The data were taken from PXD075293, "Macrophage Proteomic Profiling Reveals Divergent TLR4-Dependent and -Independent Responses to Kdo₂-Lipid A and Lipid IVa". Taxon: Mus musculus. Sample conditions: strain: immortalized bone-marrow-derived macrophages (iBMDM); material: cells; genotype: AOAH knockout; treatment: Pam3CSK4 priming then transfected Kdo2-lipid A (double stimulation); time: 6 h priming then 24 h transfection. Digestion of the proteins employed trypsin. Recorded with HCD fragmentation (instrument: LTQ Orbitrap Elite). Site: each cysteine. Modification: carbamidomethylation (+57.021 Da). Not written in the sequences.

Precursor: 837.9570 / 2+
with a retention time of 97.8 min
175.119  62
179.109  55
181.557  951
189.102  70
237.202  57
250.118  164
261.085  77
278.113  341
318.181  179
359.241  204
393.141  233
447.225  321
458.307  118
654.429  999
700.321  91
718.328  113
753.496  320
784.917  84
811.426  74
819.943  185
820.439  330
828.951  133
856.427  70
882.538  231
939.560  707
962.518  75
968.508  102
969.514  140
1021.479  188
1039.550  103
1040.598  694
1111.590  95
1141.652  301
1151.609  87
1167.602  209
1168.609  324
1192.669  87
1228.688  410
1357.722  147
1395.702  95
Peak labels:
175.119  y1
318.181  b3
359.241  y3
447.225  b4
458.307  y4
654.429  y6
753.496  y7
828.951  precursor-H2O^2
882.538  y8
939.560  y9
1021.479  b10
1040.598  y10
1141.652  y11
1228.688  y12
1357.722  y13
What it could be: {"FGLESTTGEVPVVAIR": 0.99}
Calculated monoisotopic mass: 1673.8988 Da | Error: +0.4 ppm | Intensity explained: 54% | Backbone bonds with an ion: 11 of 15 | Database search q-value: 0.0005 | Protein's organism: Mus musculus | Observed mass: 1673.899 Da | Residues the ladder does not order: F1-L3, P11-V12, A14-I15